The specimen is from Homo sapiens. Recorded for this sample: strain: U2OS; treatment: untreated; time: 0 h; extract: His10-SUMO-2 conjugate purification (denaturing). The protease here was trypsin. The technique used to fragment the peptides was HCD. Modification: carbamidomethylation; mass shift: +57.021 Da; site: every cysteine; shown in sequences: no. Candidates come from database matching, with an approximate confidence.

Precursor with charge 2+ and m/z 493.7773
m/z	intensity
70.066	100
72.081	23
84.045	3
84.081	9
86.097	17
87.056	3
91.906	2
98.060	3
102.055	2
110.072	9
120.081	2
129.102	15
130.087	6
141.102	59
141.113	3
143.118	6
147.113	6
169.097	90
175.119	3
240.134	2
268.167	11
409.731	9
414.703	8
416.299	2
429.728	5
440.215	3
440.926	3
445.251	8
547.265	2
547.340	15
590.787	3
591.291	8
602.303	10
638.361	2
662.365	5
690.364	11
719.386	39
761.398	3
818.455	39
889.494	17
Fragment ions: 147.113 y1+, 416.299 y3+, 547.340 y4+, 662.365 y5+, 719.386 y6+, 818.455 y7+, 409.731 y7++, 889.494 y8+, 445.251 y8++, 169.097 b2+, 268.167 b3+, 440.215 b5+, 129.102 y1-H2O+, 130.087 y1-NH3+, 141.102 a2+, 70.066 imm P, 72.081 imm V, 84.081 imm K-NH3, 86.097 imm L/I
Best match: PAVGDMLRK
ID confidence: 0.99
PTMs: none | Chemical formula: C42H75N13O12S | Precursor error: +2.2 ppm | Bond coverage: 7 of 8 | Protein's organism: Homo sapiens | Neutral mass: 985.540 Da